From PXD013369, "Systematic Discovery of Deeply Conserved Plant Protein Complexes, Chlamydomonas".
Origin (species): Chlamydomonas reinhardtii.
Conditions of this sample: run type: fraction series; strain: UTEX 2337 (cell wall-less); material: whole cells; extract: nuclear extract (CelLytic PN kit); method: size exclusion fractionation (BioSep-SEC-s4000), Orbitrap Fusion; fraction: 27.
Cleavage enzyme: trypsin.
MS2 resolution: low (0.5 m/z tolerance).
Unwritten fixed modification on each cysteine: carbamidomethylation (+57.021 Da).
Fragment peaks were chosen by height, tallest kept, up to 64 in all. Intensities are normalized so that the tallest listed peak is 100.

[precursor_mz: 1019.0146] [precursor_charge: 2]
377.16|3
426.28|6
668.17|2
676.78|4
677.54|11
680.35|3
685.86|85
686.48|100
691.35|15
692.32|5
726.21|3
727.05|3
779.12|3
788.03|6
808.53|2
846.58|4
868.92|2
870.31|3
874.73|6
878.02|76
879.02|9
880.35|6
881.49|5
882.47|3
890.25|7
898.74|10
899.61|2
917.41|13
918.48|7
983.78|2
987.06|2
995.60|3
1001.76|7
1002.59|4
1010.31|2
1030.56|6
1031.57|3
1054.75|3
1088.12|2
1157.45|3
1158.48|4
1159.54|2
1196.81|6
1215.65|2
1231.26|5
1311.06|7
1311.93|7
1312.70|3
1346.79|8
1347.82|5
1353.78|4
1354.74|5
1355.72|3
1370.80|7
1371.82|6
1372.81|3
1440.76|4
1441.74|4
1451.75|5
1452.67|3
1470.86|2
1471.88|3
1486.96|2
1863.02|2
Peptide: LQPNVDPSRLPEGQEMAR (prob. 90%)
PTMs: none
Molecular formula: C85H141N27O29S
Theoretical neutral mass: 2036.0109 Da
Mass error: +1.8 ppm
Matched intensity: 34%
Backbone bonds with an ion: 7 of 17
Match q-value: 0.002
Protein: Uncharacterized protein (CHLRE_11g477850v5, A0A2K3D8G2)
Stretches of unproven order: L1-Q2, P3-D6, P7-R9, P11-E12, G13-E15, M16-A17
Assignments: y3 377.16, y12++ 685.86, y6 691.35, y6 iso1 692.32, y16++ 898.74, y8 917.41, y8 iso1 918.48, y9 1030.56, y9 iso1 1031.57, b12 1346.79, b12 iso1 1347.82, y12-NH3 1353.78, y12-NH3 iso1 1354.74, y12 1370.80, y12 iso1 1371.82, b17 1863.02